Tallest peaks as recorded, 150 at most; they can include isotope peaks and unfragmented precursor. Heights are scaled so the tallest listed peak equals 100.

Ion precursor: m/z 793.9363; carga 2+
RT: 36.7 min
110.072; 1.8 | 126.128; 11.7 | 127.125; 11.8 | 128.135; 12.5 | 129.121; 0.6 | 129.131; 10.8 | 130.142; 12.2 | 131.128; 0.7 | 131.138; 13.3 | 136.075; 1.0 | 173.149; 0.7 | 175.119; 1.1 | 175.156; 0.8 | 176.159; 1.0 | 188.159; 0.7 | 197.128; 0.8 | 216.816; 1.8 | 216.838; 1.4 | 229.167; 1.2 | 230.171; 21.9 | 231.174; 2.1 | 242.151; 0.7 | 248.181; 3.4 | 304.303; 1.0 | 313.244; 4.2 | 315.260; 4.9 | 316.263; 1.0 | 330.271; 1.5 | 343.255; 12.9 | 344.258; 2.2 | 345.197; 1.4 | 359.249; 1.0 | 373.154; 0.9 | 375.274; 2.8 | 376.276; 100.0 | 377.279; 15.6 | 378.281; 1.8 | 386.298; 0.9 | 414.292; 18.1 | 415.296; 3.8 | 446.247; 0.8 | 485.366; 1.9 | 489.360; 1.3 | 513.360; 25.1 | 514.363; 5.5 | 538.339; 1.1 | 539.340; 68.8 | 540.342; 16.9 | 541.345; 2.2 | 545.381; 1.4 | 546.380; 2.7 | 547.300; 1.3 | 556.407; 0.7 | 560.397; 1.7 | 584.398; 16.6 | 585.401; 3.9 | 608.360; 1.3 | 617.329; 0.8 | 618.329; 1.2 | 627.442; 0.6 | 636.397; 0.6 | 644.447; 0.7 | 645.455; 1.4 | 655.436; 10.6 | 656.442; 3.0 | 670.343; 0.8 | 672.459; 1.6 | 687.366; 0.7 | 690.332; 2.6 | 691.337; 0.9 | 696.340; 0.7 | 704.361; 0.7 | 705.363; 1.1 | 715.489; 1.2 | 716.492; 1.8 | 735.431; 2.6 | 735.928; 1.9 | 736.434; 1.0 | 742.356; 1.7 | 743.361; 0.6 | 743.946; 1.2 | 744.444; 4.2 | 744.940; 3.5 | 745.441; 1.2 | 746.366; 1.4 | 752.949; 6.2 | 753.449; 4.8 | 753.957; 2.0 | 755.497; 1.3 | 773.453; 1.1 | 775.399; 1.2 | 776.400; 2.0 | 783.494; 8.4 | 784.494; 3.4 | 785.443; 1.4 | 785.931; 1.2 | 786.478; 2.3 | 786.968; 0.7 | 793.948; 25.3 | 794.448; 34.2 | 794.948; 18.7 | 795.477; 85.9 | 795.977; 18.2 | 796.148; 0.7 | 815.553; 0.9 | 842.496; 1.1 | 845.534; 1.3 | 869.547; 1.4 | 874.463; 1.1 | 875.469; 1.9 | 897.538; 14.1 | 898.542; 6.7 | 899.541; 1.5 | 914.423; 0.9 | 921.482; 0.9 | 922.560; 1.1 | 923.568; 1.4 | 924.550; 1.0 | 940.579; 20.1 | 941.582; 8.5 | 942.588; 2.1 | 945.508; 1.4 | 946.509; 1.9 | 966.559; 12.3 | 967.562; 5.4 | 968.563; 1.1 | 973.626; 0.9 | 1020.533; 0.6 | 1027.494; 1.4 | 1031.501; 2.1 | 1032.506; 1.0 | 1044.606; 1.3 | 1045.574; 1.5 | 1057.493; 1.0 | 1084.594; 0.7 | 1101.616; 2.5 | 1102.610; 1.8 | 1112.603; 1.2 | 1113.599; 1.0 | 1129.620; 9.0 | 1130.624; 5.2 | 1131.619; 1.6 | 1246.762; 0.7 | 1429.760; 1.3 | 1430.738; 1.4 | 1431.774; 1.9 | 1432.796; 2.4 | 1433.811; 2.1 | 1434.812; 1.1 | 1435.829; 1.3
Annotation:
126.128 reporter
127.125 reporter
128.135 reporter
129.131 reporter
130.142 reporter
131.138 reporter
136.075 Imm-Y
230.171 intact tag
231.174 intact tag M+1
242.151 int(AVA)
315.260 a1
316.263 a1 M+1
343.255 b1
344.258 b1 M+1
359.249 y1-NH3
376.276 y1
377.279 y1 M+1
378.281 y1 M+2
386.298 a2
414.292 b2
415.296 b2 M+1
485.366 a3
513.360 b3
514.363 b3 M+1
539.340 y2
540.342 y2 M+1
541.345 y2 M+2
556.407 a4
584.398 b4
585.401 b4 M+1
627.442 a5
655.436 b5
656.442 b5 M+1
690.332 y3
691.337 y3 M+1
755.497 a6
783.494 b6
784.494 b6 M+1
869.547 a7
897.538 b7
898.542 b7 M+1
899.541 b7 M+2
1031.501 b8-NH3
1032.506 b8-NH3 M+1
1057.493 y7-NH3
Peptide call: [TMT6plex]-IAVAAQNC[Trioxidation]YK[TMT6plex]
ID confidence: fairly confident, 90%
Mods: a TMT 6/10/11-plex tag on the N-terminus, trioxidation on C8 and a TMT 6/10/11-plex tag on K10 | Calculated mass: 1585.8540 Da | Precursor neutral mass: 1585.858 Da | Order not shown by the fragments: none

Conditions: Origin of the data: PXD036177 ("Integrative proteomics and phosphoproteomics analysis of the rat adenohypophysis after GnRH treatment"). The sample analysed here came from Rattus norvegicus. Recorded for this sample: material: adenohypophysis; multiplexed conditions: negative control and GnRH (gonadorelin) treated. Digestion was done with trypsin. Mass spectrometer Q Exactive HF, fragmentation HCD.